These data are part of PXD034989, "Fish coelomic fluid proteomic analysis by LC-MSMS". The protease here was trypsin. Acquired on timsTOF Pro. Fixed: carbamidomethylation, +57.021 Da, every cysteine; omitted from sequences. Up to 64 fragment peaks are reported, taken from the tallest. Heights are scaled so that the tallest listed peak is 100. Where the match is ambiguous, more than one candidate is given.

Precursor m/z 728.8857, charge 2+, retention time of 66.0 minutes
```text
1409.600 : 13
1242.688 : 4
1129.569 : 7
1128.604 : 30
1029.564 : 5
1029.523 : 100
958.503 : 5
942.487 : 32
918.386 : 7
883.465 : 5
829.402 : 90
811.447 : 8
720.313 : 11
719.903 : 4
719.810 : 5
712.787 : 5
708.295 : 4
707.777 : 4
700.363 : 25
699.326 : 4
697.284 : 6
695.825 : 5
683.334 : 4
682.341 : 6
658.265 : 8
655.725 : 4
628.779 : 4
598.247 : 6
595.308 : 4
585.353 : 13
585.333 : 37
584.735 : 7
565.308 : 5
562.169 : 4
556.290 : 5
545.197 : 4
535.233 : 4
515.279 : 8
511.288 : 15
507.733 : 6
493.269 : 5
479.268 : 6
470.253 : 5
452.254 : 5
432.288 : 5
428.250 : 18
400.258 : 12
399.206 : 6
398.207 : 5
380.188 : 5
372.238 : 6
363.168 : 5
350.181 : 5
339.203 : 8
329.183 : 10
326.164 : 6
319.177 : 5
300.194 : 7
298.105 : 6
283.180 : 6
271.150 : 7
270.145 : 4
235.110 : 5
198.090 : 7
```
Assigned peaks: b3-H2O 198.090, int. SLV 300.194, b4 329.183, a5 400.258, b5 428.250, b6 515.279, y10-NH3++ 556.290, y5 585.333, y6-H2O 682.341, y6-NH3 683.334, y6 700.363, y7 829.402, y8 942.487, y9 1029.523, y10 1128.604
Sequence: GASLVSIEDPAELR 0.90
Modifications: none | Chemical formula: C62H105N17O23 | Monoisotopic mass: 1455.7569 Da | Precursor error: -0.1 ppm | Share of listed intensity explained: 57% | Cleavages seen: 6 of 13 | Precursor neutral mass: 1455.757 Da | Order not fixed by the main ion series: G1-L4, P10-R14